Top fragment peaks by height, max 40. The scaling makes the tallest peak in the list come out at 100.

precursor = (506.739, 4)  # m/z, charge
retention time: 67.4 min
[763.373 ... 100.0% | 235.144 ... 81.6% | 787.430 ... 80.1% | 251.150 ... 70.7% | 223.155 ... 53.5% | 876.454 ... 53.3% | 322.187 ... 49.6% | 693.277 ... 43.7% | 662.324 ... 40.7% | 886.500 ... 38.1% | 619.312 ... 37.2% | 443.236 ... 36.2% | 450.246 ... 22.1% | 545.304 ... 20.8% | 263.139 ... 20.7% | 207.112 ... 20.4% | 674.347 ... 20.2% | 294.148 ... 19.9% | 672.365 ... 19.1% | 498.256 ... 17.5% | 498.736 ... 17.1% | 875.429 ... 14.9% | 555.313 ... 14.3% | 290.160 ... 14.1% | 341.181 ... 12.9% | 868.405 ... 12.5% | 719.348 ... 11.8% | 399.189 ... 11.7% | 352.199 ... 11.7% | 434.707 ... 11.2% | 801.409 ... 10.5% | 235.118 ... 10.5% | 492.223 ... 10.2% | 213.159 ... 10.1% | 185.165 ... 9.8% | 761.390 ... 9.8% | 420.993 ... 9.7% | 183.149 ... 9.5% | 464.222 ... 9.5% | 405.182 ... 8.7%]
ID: VYAGPEHPHAAQM(ox)PVEM(ox)K
Assignment confidence: tentative
Precursor neutral mass: 2022.927 Da
Ion assignments:
a2: 235.144
b2: 263.139
y2: 294.148
y3-H2O: 405.182
y5-CH4SO: 555.313
y5: 619.312
Looks chimeric with: HLTPDQFR [z=2] - b2 251.150, y2 322.187, b3 352.199, y3 450.246, y5 662.324, y6 763.373, y7 876.454

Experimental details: Sample origin: Chlorobaculum tepidum TLS. Digestion enzyme: trypsin. Peptides were fragmented with HCD.